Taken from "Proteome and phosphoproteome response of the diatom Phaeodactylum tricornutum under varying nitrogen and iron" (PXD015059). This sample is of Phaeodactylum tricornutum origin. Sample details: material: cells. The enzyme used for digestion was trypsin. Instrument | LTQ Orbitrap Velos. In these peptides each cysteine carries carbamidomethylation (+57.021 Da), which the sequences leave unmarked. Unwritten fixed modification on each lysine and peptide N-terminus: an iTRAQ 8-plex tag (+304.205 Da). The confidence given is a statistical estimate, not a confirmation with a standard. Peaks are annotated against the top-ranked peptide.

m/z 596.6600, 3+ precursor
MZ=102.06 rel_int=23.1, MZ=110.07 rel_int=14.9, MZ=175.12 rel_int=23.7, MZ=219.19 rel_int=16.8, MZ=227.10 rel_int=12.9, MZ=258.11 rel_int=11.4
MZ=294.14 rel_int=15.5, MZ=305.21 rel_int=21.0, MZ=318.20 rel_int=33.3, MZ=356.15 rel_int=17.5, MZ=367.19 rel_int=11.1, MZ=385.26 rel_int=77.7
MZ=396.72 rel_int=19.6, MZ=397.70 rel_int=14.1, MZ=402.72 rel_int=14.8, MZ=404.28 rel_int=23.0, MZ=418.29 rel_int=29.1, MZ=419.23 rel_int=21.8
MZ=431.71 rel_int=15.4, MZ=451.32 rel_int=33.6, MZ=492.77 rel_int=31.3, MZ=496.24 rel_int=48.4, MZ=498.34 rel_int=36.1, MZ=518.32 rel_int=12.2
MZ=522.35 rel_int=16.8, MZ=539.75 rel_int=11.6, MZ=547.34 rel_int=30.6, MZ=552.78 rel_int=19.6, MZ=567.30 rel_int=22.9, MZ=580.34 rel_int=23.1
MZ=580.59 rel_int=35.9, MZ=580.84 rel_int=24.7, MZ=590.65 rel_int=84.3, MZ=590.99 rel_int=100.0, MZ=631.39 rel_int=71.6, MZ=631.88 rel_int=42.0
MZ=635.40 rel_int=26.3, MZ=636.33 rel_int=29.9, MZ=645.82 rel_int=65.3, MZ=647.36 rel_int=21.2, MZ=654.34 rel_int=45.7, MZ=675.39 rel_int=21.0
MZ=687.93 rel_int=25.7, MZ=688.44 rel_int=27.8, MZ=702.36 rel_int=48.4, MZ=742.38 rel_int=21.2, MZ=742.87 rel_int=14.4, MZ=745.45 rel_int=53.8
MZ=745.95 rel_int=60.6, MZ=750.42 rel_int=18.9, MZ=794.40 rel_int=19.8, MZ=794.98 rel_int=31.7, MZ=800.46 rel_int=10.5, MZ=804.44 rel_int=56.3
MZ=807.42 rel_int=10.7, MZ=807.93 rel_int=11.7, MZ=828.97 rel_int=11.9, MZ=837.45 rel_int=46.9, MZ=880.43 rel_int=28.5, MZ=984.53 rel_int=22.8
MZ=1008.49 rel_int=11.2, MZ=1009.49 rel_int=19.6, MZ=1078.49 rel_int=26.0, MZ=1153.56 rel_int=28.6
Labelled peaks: 175.12 y1 +R, 385.26 y3 +PL, 498.34 y4 +L, 635.40 y5 +H, 318.20 y5^2, 750.42 y6 +D, 837.45 y7 +S, 419.23 y7^2, 984.53 y8 +F, 492.77 y8^2, 418.29 b1 +L, 547.34 b2 +E, 675.39 b3 +Q, 804.44 b4 +E, 1153.56 b7 +FSD, 645.82 b8^2 +H, 702.36 b9^2 +L, 807.42 b11^2 +PL, 742.38 b10-NH3^2, 590.65 parent-H2O^3, 590.99 parent-NH3^3, 258.11 internal EQ, 102.06 imm(E), 110.07 imm(H), 305.21 cleaved tag, 807.93 b11^2 M+1
What it could be:
1. LEQEFSDHLPLR, 99%
Mods: only the fixed ones; Theoretical neutral mass: 1786.9521 Da; Error: +3.4 ppm; Matched intensity: 49%; Protein: subtilisin (PTTT1_LOCUS53705, A0A8J9TFG4); Protein positions: 668-679; Neutral mass: 1786.958 Da